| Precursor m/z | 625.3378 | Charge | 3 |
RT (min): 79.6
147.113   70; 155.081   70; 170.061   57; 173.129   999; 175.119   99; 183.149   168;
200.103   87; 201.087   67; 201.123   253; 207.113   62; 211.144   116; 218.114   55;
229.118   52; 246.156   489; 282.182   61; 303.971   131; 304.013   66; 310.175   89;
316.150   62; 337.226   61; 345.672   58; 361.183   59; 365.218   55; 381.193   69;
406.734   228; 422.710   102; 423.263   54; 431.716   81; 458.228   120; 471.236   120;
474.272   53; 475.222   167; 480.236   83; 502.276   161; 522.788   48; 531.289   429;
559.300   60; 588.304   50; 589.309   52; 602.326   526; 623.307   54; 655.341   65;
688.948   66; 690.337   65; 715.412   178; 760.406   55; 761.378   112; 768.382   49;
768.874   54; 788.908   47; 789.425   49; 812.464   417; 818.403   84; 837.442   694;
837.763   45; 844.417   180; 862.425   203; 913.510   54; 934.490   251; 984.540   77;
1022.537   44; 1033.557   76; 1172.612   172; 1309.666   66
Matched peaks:
ion	m/z
y1	175.119
y2	246.156
y3	361.183
y4	474.272
y5	531.289
y6	602.326
y7	715.412
y8	812.464
y8^2	406.734
y9	913.510
y10	984.540
y12	1172.612
y13	1309.666
y13^2	655.341
y15^2	760.406
y17^2	837.442
b2	201.123
a2	173.129
int. PG	155.081
int. LP-28	183.149
int. LP	211.144
int. ID	229.118
int. PLA	282.182
int. LPGP	365.218
int. PGPIH	502.276
int. PGPIHG	559.300
Plausible peptides: {"SLPGPIHGMATPLAGIDAR": 0.99}
Cleavages seen: 14 of 18
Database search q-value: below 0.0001
Protein: Pregnancy zone protein (LOC506828, F1MJK3)
Organism: Bos taurus
Neutral mass: 1872.992 Da
Order not shown by the fragments: S1-L2, P3-G4, P5-I6, G8-M9

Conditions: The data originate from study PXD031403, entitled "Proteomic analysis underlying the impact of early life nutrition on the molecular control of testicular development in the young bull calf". Taxonomy: Bos taurus. Sample conditions: material: testes parenchyma. Proteins were digested with trypsin. Setup: Q Exactive, HCD.